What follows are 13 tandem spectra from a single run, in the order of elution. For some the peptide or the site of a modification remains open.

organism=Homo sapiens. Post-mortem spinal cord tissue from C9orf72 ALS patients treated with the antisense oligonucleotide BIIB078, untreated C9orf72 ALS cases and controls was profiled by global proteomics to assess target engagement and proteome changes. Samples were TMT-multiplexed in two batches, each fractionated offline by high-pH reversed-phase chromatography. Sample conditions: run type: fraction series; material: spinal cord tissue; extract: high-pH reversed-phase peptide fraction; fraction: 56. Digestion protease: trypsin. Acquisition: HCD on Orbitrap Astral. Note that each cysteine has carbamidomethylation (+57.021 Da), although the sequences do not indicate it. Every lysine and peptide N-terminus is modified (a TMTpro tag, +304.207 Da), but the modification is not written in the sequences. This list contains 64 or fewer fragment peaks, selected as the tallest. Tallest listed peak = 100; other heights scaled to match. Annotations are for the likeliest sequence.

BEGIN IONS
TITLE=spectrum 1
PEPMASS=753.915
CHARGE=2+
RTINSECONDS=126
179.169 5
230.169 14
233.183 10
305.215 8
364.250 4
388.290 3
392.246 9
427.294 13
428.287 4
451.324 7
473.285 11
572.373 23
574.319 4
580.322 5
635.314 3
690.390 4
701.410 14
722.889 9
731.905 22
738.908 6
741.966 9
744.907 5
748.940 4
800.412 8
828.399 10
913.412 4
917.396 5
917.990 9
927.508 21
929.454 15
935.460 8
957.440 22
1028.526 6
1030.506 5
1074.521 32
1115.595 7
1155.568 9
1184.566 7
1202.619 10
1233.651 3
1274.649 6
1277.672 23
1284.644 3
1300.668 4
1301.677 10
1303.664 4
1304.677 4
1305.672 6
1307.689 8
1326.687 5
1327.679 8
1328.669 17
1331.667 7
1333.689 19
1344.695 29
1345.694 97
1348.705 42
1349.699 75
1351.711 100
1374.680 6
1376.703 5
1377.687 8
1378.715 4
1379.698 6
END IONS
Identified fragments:
451.324  y1
927.508  y5
1115.595  y7
392.246  b1
580.322  b3
828.399  b5
957.440  b6
364.250  a1
800.412  a5
929.454  a6
744.907  precursor-H2O 2+
305.215  intact tag
Possible identities:
* SSTPEEVK + a sodium ion in place of a proton (+21.982 Da) (site open) (toss-up)
Measured neutral mass: 1505.815 Da

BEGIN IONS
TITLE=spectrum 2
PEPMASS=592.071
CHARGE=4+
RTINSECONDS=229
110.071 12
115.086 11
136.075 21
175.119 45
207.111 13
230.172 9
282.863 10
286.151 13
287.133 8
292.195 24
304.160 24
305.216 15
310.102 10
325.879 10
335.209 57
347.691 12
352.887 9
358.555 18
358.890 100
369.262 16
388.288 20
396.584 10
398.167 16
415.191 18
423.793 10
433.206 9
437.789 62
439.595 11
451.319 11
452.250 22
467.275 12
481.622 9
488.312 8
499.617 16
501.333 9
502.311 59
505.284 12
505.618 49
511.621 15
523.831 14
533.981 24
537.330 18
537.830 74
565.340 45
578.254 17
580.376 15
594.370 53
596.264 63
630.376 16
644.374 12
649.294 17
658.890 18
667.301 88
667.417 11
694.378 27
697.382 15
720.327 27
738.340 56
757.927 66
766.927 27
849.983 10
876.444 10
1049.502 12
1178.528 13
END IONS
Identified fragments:
175.119  y1
304.160  y2
433.206  y3
596.264  y4
667.301  y5
738.340  y6
1178.528  y10
369.262  b1 2+
437.789  b2 2+
292.195  b2 3+
502.311  b3 2+
335.209  b3 3+
537.830  b4 2+
358.890  b4 3+
594.370  b5 2+
396.584  b5 3+
658.890  b6 2+
439.595  b6 3+
467.275  b7 3+
757.927  b8 2+
505.618  b8 3+
849.983  b10 2+
286.151  y2-H2O
287.133  y2-NH3
415.191  y3-H2O
578.254  y4-H2O
649.294  y5-H2O
720.327  y6-H2O
110.071  imm. H
136.075  imm. Y
305.216  intact tag
Possible identities:
* KHEAIET[Dehydrated]DIAAYEER (toss-up)
* KHEAIETD[Dehydrated]IAAYEER (long shot)
The doubt is over which residue is modified.
Measured neutral mass: 2364.255 Da

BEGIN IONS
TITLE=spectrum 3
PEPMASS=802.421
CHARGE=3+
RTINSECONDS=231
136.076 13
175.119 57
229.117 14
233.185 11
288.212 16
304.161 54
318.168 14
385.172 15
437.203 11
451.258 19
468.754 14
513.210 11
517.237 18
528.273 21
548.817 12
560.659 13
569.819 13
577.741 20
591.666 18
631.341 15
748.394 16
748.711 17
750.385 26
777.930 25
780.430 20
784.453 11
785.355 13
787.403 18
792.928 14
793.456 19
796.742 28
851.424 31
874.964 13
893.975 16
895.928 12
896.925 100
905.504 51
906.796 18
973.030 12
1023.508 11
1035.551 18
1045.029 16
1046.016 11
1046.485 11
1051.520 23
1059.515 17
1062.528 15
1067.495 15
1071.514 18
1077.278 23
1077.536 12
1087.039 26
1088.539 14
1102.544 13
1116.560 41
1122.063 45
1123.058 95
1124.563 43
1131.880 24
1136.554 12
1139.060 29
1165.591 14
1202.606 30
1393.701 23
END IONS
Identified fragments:
175.119  y1
304.161  y2
851.424  y7
1067.495  y9
777.930  b8 2+
905.504  b11 2+
796.742  precursor-NH3 3+
136.076  imm. Y
Possible identities:
* KHEAIETDIAAYEER plus a sodium ion in place of a proton (+21.982 Da), site not determined (long shot)
Measured neutral mass: 2404.241 Da

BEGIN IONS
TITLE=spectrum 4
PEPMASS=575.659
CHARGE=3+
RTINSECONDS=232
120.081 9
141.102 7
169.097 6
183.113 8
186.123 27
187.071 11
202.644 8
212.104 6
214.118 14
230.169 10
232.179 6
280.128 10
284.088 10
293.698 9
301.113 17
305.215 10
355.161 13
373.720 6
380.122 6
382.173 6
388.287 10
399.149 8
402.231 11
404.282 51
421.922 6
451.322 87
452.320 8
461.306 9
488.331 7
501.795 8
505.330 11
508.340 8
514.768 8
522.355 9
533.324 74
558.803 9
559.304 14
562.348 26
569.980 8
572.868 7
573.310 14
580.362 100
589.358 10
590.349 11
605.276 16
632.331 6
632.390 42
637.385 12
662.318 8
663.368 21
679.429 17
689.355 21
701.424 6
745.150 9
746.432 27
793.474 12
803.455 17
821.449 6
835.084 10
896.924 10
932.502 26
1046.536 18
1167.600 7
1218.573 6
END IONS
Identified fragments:
451.322  y1
580.362  y2
679.429  y3
793.474  y4
404.282  b1
533.324  b2
632.390  b3
746.432  b4
803.455  b5
932.502  b6
1046.536  b7
562.348  y2-H2O
505.330  a2
569.980  precursor-NH3 3+
186.123  int(VN-CO)
187.071  int(GE)
214.118  int(VN)
301.113  int(NGE)
305.215  intact tag
Possible identities:
* VEVNGENVEK (near certain)
Calculated monoisotopic mass: 1723.9602 Da
Share of listed intensity explained: 59%
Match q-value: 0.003
Measured neutral mass: 1723.955 Da
Termini: one end was not made by the enzyme

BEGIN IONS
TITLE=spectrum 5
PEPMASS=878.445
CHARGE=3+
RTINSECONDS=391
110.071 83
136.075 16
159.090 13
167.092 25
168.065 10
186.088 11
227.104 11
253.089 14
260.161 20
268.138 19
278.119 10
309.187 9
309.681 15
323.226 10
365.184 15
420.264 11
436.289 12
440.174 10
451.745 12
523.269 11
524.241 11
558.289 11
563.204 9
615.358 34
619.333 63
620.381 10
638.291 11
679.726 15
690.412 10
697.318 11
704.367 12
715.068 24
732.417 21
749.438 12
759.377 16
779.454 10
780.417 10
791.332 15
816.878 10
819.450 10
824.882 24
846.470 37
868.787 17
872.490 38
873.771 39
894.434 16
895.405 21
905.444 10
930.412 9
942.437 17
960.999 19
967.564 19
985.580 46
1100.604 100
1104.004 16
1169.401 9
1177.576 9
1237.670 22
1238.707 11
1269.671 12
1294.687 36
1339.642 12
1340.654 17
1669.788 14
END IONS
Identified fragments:
615.358  y5
872.490  y8
985.580  y9
1100.604  y10
1237.670  y11
1294.687  y12
894.434  y16 2+
619.333  b3
732.417  b4
846.470  b5
1339.642  b9
824.882  b12 2+
967.564  y9-H2O
1669.788  y15-NH3
942.437  y17-H2O 2+
110.071  imm. H
136.075  imm. Y
1340.654  b9 M+1
Possible identities:
* N[Deamidated]QALNTDNYGHDLASVQALQR (likely)
* NQ[Deamidated]ALNTDNYGHDLASVQALQR (long shot)
The doubt is over which residue is modified.
Measured neutral mass: 2632.313 Da

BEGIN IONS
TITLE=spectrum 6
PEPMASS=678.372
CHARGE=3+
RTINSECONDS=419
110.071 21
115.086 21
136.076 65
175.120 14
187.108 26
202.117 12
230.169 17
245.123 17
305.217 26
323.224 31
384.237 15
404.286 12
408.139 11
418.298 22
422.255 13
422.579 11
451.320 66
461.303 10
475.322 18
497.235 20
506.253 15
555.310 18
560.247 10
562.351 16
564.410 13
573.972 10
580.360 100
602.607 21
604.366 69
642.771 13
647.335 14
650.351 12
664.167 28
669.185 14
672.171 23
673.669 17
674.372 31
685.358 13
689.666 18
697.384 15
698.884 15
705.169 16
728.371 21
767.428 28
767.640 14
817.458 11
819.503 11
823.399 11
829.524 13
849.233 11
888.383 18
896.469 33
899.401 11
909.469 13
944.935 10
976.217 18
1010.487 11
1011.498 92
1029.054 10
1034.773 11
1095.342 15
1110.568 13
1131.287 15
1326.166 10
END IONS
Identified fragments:
451.320  y1
580.360  y2
418.298  b1
475.322  b2
604.366  b3
767.428  b4
896.469  b5
1011.498  b6
1110.568  b7
562.351  y2-H2O
408.139  int(YED)
136.076  imm. Y
305.217  intact tag
Possible identities:
* LGEYEDVSRVEK as its M+1 isotope (very likely)
Calculated monoisotopic mass: 2031.1134 Da
Share of listed intensity explained: 41%
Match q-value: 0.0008
Measured neutral mass: 2032.094 Da (M+1 peak)

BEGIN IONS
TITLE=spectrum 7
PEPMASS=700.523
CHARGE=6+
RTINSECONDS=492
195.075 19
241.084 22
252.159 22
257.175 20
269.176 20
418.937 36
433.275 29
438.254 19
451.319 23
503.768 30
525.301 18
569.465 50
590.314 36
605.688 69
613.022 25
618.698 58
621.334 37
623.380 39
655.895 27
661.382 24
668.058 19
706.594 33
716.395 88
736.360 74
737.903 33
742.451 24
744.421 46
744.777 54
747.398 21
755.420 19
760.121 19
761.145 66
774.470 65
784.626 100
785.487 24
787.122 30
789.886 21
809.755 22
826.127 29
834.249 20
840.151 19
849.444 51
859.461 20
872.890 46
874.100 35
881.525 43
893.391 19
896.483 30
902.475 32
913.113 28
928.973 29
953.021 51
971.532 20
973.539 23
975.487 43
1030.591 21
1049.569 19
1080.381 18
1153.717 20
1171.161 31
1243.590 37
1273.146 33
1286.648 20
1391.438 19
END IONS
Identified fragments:
451.319  y1
742.451  y7 2+
618.698  y10 3+
744.421  y13 3+
433.275  b1
621.334  b3
736.360  b4
849.444  b5
1171.161  y14-H2O 2+
Possible identities:
* QGMDLSANQDEETDQETFQLEIDRDTKK as its M+1 isotope (very likely)
Calculated monoisotopic mass: 4196.1001 Da
Share of listed intensity explained: 17%
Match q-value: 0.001
Measured neutral mass: 4197.094 Da (M+1 peak)

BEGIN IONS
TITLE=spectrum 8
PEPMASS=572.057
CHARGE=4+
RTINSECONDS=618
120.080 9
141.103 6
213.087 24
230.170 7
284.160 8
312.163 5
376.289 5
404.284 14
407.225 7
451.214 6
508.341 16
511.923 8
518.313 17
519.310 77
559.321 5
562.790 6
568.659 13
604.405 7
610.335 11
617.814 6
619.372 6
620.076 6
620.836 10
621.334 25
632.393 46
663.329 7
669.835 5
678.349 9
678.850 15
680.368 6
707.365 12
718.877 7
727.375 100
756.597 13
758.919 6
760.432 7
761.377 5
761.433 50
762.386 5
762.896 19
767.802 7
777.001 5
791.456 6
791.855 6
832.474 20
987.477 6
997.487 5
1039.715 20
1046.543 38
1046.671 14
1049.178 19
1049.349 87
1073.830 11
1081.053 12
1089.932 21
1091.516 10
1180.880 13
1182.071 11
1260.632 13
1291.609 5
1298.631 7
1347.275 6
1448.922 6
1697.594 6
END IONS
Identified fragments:
508.341  y2
791.456  y5
678.850  y10 2+
727.375  y11 2+
762.896  y12 2+
404.284  b1
519.310  b2
632.393  b3
761.433  b4
832.474  b5
619.372  y3-H2O
376.289  a1
604.405  a3
Possible identities:
* VDIEAPDVSLEGPEGK with a sodium ion in place of a proton (+21.982 Da); the site is not settled (very likely)
Measured neutral mass: 2284.199 Da

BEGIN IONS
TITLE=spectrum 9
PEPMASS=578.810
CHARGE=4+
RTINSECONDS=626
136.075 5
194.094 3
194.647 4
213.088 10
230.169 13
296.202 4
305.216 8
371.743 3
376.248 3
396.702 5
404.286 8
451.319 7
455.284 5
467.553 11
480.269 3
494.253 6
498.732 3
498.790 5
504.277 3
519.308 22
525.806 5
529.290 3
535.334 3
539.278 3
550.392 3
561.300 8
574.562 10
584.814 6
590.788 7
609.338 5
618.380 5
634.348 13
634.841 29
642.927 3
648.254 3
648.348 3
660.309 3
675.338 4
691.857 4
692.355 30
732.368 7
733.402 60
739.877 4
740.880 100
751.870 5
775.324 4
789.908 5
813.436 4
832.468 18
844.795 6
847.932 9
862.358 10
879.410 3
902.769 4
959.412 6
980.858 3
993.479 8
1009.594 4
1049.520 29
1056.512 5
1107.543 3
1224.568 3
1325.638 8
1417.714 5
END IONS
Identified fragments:
451.319  y1
634.841  y9 2+
692.355  y10 2+
740.880  y11 2+
847.932  y13 2+
404.286  b1
519.308  b2
618.380  b3
733.402  b4
832.468  b5
732.368  y11-NH3 2+
213.088  int(PD)
539.278  int(PDVNI)
305.216  intact tag
Possible identities:
* VDVDVPDVNIEGPDAK plus a sodium ion in place of a proton (+21.982 Da), site not determined (very likely)
Measured neutral mass: 2311.211 Da

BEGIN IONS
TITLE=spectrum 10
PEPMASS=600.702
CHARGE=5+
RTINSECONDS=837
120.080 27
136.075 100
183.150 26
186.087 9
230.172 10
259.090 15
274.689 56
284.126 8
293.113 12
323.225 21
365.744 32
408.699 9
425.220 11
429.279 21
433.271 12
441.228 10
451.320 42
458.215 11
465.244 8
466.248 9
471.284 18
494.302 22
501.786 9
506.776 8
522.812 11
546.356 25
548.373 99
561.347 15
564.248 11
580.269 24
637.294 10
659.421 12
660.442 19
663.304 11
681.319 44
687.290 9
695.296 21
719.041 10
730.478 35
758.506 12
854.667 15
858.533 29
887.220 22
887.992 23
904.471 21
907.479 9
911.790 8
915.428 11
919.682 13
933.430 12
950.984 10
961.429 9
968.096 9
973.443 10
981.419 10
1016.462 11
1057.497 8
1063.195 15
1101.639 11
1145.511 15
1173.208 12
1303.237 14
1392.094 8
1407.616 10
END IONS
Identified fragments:
451.320  y1
548.373  y2
274.689  y2 2+
758.506  y4
465.244  b1
580.269  b2
681.319  b3
915.428  b5
1016.462  b6
1145.511  b7
1407.616  b9
663.304  b3-H2O
120.080  imm. F
136.075  imm. Y
Possible identities:
* CDTYATEFDLEAEEYVPLPK as its M+1 isotope (near certain)
Calculated monoisotopic mass: 2997.4815 Da
Share of listed intensity explained: 40%
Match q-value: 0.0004
Measured neutral mass: 2998.474 Da (M+1 peak)

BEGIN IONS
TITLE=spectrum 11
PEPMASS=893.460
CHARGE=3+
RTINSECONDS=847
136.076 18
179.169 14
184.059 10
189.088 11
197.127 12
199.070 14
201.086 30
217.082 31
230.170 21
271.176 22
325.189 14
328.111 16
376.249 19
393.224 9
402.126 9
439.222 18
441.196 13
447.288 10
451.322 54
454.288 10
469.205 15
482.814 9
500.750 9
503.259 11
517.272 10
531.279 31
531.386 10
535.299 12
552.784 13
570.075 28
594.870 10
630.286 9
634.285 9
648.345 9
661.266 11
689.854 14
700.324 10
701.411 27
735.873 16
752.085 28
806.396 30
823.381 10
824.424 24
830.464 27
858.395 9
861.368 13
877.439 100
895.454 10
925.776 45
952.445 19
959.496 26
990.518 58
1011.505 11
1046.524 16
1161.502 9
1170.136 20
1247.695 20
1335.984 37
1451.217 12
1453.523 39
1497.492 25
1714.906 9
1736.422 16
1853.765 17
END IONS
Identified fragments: nothing assigned
Possible identities: unidentified
Measured neutral mass: 2677.358 Da

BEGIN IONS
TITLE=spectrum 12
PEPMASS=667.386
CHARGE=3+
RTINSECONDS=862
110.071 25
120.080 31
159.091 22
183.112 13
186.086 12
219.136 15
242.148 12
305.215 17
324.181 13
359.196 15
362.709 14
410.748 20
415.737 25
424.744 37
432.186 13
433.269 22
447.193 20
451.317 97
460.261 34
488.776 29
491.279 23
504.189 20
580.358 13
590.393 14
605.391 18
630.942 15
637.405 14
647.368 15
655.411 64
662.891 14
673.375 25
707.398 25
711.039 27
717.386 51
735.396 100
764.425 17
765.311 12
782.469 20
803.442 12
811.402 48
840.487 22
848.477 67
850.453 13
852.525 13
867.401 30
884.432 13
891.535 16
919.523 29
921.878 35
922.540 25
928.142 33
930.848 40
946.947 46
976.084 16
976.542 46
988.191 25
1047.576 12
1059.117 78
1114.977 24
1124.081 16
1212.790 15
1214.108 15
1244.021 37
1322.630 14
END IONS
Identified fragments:
451.317  y1
655.411  y3
840.487  y5
735.396  b4
848.477  b5
919.523  b6
976.542  b7
1047.576  b8
717.386  b4-H2O
707.398  a4
242.148  int(LAG)
120.080  imm. F
305.215  intact tag
Possible identities:
* VDFS[Dehydrated]LAGALNAGFK (toss-up)
* VD[Dehydrated]FSLAGALNAGFK (toss-up)
The doubt is over which residue is modified.
Measured neutral mass: 1999.136 Da

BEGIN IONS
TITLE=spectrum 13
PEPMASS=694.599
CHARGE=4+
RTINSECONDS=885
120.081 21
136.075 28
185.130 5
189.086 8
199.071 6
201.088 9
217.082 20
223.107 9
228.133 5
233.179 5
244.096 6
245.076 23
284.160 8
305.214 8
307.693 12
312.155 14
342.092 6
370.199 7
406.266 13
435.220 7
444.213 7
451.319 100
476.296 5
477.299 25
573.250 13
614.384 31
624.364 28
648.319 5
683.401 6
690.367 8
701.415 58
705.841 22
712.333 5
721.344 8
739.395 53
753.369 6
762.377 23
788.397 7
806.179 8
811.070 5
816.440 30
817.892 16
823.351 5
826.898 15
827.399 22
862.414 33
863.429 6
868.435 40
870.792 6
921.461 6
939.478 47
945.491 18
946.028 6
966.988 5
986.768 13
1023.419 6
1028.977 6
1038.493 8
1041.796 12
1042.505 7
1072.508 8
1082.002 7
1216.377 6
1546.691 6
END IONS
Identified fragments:
451.319  y1
614.384  y2
307.693  y2 2+
701.415  y3
816.440  y4
945.491  y5
705.841  y9 2+
762.377  y10 2+
826.898  y11 2+
862.414  y12 2+
406.266  b1
477.299  b2
624.364  b3
739.395  b4
868.435  b5
939.478  b6
683.401  y3-H2O
1042.505  y6-NH3
753.369  y10-H2O 2+
817.892  y11-H2O 2+
921.461  b6-H2O
185.130  int(AI)
201.088  int(EA)
217.082  int(DE-CO)
228.133  int(LN)
245.076  int(DE)
120.081  imm. F
136.075  imm. Y
305.214  intact tag
827.399  y11 2+ M+1
Possible identities:
* TAFDEAIAELDTLNEDSYK with a sodium ion in place of a proton (+21.982 Da); the site is not settled (very likely)
Measured neutral mass: 2774.367 Da